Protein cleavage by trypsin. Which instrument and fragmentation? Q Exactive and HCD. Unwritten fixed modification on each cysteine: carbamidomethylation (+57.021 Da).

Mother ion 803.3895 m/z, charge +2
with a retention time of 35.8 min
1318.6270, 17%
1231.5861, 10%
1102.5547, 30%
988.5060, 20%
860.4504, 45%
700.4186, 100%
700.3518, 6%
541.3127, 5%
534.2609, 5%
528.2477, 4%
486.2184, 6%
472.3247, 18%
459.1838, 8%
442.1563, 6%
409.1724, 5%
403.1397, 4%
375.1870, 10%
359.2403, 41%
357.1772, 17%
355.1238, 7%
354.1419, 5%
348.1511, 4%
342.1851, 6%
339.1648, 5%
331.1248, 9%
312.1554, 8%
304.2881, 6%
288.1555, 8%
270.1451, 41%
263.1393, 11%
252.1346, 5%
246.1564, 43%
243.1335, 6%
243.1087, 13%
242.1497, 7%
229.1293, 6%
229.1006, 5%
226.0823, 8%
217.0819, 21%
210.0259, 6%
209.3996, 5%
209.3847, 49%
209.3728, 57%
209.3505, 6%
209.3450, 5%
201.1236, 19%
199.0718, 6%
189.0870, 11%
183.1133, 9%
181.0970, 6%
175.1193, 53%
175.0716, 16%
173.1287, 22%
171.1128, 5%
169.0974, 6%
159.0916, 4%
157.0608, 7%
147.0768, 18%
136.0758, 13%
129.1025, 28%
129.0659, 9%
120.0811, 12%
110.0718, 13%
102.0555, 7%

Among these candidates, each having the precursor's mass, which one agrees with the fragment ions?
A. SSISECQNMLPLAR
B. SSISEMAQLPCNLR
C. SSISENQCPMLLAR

C
Counting the matched b and y ions gives 10 for A, 7 for B and 13 for C.

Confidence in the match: high, 99%
Peak labels:
m/z 102.0555: immonium E
m/z 147.0768: a2
m/z 157.0608: b2-H2O
m/z 173.1287: int(SI-CO)
m/z 175.0716: b2
m/z 175.1193: y1
m/z 183.1133: int(SI-H2O)
m/z 189.0870: int(SE-CO)
m/z 199.0718: int(SE-H2O)
m/z 201.1236: int(SI)
m/z 217.0819: int(SE)
m/z 229.1006: int(PM)
m/z 229.1293: y2-NH3
m/z 243.1087: int(NQ)
m/z 246.1564: y2
m/z 270.1451: b3-H2O
m/z 288.1555: b3
m/z 331.1248: int(SEN)
m/z 342.1851: int(PML)
m/z 357.1772: b4-H2O
m/z 359.2403: y3
m/z 375.1870: b4
m/z 403.1397: int(NQC)
m/z 459.1838: int(SENQ)
m/z 472.3247: y4
m/z 486.2184: b5-H2O
m/z 700.4186: y6
m/z 860.4504: y7
m/z 988.5060: y8
m/z 1102.5547: y9
m/z 1231.5861: y10
m/z 1318.6270: y11